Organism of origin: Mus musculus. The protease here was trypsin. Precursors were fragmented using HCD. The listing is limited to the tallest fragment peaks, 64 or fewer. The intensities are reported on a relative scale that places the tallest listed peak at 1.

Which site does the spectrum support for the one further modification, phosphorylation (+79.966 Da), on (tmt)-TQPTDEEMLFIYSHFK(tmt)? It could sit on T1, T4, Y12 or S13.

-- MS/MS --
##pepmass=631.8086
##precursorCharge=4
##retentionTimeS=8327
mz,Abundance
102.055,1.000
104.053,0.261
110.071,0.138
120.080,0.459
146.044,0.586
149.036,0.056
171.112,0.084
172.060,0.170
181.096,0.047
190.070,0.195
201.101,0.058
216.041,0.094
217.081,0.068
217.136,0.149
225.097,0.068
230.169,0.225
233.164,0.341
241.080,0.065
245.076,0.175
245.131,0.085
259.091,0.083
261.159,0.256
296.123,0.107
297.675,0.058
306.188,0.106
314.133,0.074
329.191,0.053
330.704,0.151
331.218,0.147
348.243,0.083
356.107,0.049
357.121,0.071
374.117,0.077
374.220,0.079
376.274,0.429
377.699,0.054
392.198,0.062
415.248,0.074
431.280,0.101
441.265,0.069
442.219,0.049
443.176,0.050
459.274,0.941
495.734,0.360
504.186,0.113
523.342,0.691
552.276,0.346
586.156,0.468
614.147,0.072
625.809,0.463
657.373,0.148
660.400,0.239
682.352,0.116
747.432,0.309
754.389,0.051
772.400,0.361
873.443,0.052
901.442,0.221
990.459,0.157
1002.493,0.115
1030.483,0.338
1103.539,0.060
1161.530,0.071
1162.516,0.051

The position is Y12, as in (tmt)-TQPTDEEMLFIY(ph)SHFK(tmt). Take y4++ at 374.220 and y4 at 747.432: this evidence fits Y12 and not S13. Y12 accounts for y5++ at 495.734, y6++ at 552.276 and y7++ at 625.809, which T4 cannot do. The assignment to Y12 agrees with b2 at 459.274, y5++ at 495.734 and y7++ at 625.809, while the assignment to T1 does not.

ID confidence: 0.99
Explained peaks: y1 = 376.274; y2 = 523.342; y3 = 660.400; y3++ = 330.704; y4 = 747.432; y4++ = 374.220; y5 = 990.459; y5++ = 495.734; y6 = 1103.539; y6++ = 552.276; y7++ = 625.809; y8++ = 682.352; b1 = 331.218; b2 = 459.274; b4 = 657.373; b5 = 772.400; b6 = 901.442; b7 = 1030.483; b8 = 1161.530; b2-H2O = 441.265; b5-H2O = 754.389; a2 = 431.280; a6 = 873.443; a7 = 1002.493; int TD = 217.081; int ML-CO = 217.136; int SH = 225.097; int LF-CO = 233.164; int EE-H2O = 241.080; int DE = 245.076; int ML = 245.131; int EE = 259.091; int LF = 261.159; int PTD-H2O = 296.123; int PTD = 314.133; int DEE-H2O = 356.107; int IY(ph) = 357.121; int DEE = 374.117; int MLF = 392.198; int PTDE = 443.176; int FIY(ph) = 504.186; immonium E = 102.055; immonium M = 104.053; immonium H = 110.071; immonium F = 120.080; immonium Y(ph) = 216.041; tag ion = 230.169